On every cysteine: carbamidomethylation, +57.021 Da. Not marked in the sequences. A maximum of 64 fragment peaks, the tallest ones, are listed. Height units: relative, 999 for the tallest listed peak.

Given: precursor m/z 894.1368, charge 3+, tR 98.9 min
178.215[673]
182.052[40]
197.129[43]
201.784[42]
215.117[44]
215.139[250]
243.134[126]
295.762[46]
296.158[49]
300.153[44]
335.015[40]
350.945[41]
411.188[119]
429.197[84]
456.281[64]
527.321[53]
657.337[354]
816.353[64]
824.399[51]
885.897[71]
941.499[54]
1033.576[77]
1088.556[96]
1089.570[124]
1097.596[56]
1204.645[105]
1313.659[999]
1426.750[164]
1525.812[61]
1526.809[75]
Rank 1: EIADLGEALATAVIPQWQK[GG]DELR
Confidence: probable, 90%
Close rivals: -
Modified residues: a diglycine remnant of ubiquitin on K19 | Calculated mass: 2679.3868 Da | Precursor mass error: +0.7 ppm | Bond coverage: 7 of 22 | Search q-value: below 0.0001 | Species: Homo sapiens | Order taken from the database: E1-I2, A3-D4, L5-A8, L9-A12, P15-Q16, W17-R23
Assignments:
215.139,a2
243.134,b2
296.158,b3-H2O
300.153,int. IAD
411.188,b4-H2O
429.197,b4
657.337,y9++
941.499,y15++
1088.556,y7
1313.659,y9
1426.750,y10
1525.812,y11
1526.809,y11 M+1

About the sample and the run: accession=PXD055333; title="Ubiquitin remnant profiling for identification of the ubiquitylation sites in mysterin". The sample under study is from Homo sapiens. Sample details: strain: HEK293T; material: cells; genotype: mysterin RZ finger mutant (H4509A) overexpression; extract: K-ε-GG ubiquitin remnant peptide enrichment. The digestion used trypsin. Data were collected with HCD fragmentation on Orbitrap Fusion Lumos.